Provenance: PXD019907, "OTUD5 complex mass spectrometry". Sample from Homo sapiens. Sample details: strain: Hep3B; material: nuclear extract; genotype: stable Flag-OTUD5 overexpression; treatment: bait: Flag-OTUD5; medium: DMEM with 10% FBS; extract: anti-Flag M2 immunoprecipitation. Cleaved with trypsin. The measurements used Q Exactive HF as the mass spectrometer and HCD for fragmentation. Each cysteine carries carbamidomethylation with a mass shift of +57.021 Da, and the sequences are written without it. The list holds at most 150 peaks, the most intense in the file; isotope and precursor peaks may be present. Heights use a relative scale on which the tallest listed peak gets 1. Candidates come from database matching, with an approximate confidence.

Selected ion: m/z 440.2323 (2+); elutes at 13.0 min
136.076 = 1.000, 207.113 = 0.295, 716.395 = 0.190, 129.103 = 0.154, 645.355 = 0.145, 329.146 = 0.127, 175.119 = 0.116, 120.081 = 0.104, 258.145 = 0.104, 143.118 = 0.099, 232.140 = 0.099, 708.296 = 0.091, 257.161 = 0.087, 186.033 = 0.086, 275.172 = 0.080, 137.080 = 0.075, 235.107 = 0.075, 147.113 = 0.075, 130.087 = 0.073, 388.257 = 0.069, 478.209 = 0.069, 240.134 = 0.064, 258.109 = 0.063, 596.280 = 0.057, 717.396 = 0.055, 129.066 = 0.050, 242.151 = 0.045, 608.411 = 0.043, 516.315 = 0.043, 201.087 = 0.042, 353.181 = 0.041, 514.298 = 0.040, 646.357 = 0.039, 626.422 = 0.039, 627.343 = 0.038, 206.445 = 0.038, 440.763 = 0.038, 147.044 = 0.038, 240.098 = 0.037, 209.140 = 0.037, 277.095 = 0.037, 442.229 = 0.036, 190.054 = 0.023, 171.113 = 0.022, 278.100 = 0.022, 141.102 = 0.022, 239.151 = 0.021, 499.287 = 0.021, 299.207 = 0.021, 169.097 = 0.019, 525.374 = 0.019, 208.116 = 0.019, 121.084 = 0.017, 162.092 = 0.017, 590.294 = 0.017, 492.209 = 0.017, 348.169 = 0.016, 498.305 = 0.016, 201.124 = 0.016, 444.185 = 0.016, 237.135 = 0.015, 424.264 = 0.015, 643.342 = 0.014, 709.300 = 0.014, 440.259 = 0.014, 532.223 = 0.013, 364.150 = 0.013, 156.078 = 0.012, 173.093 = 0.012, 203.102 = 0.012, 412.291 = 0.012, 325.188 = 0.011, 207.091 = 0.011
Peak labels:
147.113,y1
275.172,y2
388.257,y3
516.315,y4
645.355,y5
716.395,y6
235.107,b2
364.150,b3
492.209,b4
129.103,y1-H2O
130.087,y1-NH3
257.161,y2-H2O
258.145,y2-NH3
498.305,y4-H2O
499.287,y4-NH3
627.343,y5-H2O
207.113,a2
173.093,internal-AE-CO
201.087,internal-AE
240.098,internal-EQ-H2O
242.151,internal-QI
258.109,internal-EQ
329.146,internal-AEQ
442.229,internal-AEQI
136.076,imm. Y
137.080,imm. Y M+1
208.116,a2 M+1
646.357,y5 M+1
717.396,y6 M+1
Leading candidate: YAEQIQK (confidence 99%)
Theoretical neutral mass: 878.4498 Da; Cleavages seen: 6 of 6; From protein: BLOC-1-related complex subunit 5 (BORCS5, Q969J3); Protein positions: 142-148; Residues whose order the peaks leave open: none